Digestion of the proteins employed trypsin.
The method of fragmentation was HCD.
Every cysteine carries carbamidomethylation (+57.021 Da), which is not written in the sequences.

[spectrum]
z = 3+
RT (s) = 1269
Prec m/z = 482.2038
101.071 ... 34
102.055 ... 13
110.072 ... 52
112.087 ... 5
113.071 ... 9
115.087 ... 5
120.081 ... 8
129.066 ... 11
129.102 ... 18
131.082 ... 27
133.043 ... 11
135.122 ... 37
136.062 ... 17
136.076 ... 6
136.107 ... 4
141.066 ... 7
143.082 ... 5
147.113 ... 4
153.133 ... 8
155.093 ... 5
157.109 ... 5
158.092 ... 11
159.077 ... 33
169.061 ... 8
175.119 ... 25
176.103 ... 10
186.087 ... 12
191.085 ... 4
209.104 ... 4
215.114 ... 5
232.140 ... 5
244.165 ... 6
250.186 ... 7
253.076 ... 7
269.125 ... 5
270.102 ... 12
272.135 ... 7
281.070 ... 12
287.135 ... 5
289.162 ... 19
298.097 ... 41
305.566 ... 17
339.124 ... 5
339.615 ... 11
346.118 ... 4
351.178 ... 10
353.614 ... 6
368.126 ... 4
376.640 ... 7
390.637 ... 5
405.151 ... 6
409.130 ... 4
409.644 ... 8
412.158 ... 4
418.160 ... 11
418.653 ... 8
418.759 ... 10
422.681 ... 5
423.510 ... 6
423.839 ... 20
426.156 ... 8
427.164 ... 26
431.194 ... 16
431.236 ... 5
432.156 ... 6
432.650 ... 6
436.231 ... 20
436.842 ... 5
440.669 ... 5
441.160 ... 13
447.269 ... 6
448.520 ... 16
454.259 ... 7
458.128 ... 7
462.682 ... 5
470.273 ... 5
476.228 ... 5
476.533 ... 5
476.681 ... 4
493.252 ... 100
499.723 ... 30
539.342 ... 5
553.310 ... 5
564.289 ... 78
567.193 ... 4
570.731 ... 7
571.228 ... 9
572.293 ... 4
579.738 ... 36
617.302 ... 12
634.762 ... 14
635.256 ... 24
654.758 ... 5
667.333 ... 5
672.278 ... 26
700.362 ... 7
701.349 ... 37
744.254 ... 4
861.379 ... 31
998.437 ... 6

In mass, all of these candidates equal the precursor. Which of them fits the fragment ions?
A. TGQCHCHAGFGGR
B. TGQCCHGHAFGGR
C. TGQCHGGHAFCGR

Final answer: A, TGQCHCHAGFGGR. Counting the matched b and y ions gives 19 for A, 13 for B and 11 for C.

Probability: 0.99
Peak annotations: 175.119 y1, 232.140 y2, 289.162 y3, 436.231 y4, 493.252 y5, 564.289 y6, 701.349 y7, 351.178 y7++, 861.379 y8, 431.194 y8++, 998.437 y9, 499.723 y9++, 579.738 y10++, 672.278 y12++, 448.520 y12+++, 159.077 b2, 287.135 b3, 744.254 b6, 441.160 b7++, 476.681 b8++, 157.109 y1-H2O, 158.092 y1-NH3, 215.114 y2-NH3, 272.135 y3-NH3, 476.228 y5-NH3, 422.681 y8-NH3++, 571.228 y10-NH3++, 635.256 y11-NH3++, 141.066 b2-H2O, 269.125 b3-H2O, 567.193 b5-NH3, 432.156 b7-H2O++, 432.650 b7-NH3++, 131.082 a2, 476.533 precursor-NH3+++, 129.066 int AG, 186.087 int GQ, 209.104 int HA, 270.102 int CH-CO, 298.097 int CH, 346.118 int GQC, 426.156 int QCH, 458.128 int CHC, 101.071 imm Q, 110.072 imm H, 112.087 imm R-NH3, 120.081 imm F, 133.043 imm C(cam)